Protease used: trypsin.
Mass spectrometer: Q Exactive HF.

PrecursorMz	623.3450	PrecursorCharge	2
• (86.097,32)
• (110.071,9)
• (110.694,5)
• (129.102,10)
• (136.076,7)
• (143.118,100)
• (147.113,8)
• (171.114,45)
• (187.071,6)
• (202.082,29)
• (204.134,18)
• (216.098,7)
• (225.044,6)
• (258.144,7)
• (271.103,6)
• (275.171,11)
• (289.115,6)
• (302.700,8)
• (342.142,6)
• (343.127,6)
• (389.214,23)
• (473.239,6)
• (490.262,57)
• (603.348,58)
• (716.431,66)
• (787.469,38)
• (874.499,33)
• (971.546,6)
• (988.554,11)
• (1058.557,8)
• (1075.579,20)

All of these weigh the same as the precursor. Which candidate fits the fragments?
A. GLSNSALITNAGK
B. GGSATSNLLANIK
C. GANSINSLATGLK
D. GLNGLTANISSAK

Answer: A
Matching b and y ions: 13 for A, 2 for B, 1 for C and 3 for D.

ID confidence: almost certain
Fragment ions: 86.097 [immonium L/I], 129.102 [y1-H2O], 143.118 [a2], 147.113 [y1], 171.114 [b2], 202.082 [internal-SN], 204.134 [y2], 216.098 [internal-TN], 258.144 [b3], 271.103 [internal-SNS-H2O], 275.171 [y3], 289.115 [internal-SNS], 389.214 [y4], 473.239 [y5-NH3], 490.262 [y5], 603.348 [y6], 716.431 [y7], 787.469 [y8], 874.499 [y9], 988.554 [y10], 1058.557 [y11-NH3], 1075.579 [y11]